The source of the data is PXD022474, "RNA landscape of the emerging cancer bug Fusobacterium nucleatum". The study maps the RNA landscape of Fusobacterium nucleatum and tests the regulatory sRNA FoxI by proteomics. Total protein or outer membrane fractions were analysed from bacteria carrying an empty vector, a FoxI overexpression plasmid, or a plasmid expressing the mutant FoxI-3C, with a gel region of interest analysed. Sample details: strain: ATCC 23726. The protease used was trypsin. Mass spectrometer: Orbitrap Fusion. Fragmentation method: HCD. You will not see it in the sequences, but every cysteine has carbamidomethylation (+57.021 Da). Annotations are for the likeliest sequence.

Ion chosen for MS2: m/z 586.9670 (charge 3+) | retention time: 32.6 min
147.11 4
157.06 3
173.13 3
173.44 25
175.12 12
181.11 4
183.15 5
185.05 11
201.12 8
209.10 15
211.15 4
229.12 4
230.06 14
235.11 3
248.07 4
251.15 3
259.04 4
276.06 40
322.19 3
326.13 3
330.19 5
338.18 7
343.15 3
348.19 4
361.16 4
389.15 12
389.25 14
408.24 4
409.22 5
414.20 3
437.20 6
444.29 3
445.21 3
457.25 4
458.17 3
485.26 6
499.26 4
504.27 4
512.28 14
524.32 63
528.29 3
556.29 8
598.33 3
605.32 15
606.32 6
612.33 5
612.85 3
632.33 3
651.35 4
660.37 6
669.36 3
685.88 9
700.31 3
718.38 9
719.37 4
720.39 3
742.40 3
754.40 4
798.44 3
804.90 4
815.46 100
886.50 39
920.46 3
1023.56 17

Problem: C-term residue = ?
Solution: R, that is, arginine.

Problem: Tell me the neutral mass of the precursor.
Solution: Subtract 1.00728 from the m/z and multiply the result by 3: 1757.879 Da.

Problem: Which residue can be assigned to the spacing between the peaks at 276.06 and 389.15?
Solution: The gap amounts to 113.09; the matching residue is leucine or isoleucine (L/I) at residue mass 113.08.

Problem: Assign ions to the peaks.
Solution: 175.12 y1 +R; 389.25 y3 +LT; 504.27 y4 +D; 605.32 y5 +T; 815.46 y7 +PL; 408.24 y7 2+; 886.50 y8 +A; 1023.56 y9 +H; 512.28 y9 2+; 612.33 y11 2+ +SI; 685.88 y12 2+ +F; 276.06 b2 +CD; 389.15 b3 +I; 437.20 b7 2+; 798.44 y7-NH3; 248.07 a2; 361.16 a3; 173.13 internal-SI-CO; 181.11 internal-HA-CO; 183.15 internal-PL-CO; 201.12 internal-SI; 209.10 internal-HA; 211.15 internal-PL; 229.12 internal-DI; 235.11 internal-FS; 251.15 internal-IH; 322.19 internal-IHA; 338.18 internal-SIH; 348.19 internal-IFS; 409.22 internal-SIHA

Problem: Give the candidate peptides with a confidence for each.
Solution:
1) CDIFSIHAPLTDLTR (99%)

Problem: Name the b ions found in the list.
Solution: b2, b3 and b7.

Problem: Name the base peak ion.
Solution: The annotation at m/z 815.46 is y7, which stands for the last 7 residues (PLTDLTR), charge 1+.